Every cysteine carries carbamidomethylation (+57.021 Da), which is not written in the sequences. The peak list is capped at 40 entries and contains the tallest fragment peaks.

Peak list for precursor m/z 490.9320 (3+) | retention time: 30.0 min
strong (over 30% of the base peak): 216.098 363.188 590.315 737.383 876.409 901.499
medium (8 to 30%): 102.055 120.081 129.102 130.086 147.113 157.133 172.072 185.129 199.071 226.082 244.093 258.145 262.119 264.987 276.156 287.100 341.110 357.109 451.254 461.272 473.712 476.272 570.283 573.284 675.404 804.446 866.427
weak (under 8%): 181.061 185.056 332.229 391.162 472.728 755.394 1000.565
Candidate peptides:
- IANGDVPETIEGKK [99%]
Mods: none | Elemental formula: C63H107N17O23 | Bond coverage: 8 of 13
Matched peaks: {"102.055": "imm(E)", "129.102": "y1-H2O", "130.086": "y1-NH3", "147.113": "y1", "157.133": "a2", "185.129": "b2", "287.100": "int NGD", "332.229": "y3", "451.254": "y8 2+", "461.272": "y4", "570.283": "b6", "675.404": "y6", "804.446": "y7", "901.499": "y8", "1000.565": "y9"}
Likely co-fragmented peptide: NEFNLSEK (2+, m/z 490.74): b2 244.093, y2 276.156, y3 363.188, b3 391.162, y4 476.272, y5 590.315, y6 737.383, y7 866.427

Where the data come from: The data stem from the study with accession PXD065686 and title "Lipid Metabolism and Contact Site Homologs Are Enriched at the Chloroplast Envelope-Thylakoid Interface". Species: Lathyrus oleraceus. Sample conditions: material: chloroplast membrane fraction; extract: sucrose gradient membrane fraction, in-gel tryptic digest. The digest was prepared with trypsin. Note that the instrument was Orbitrap Eclipse.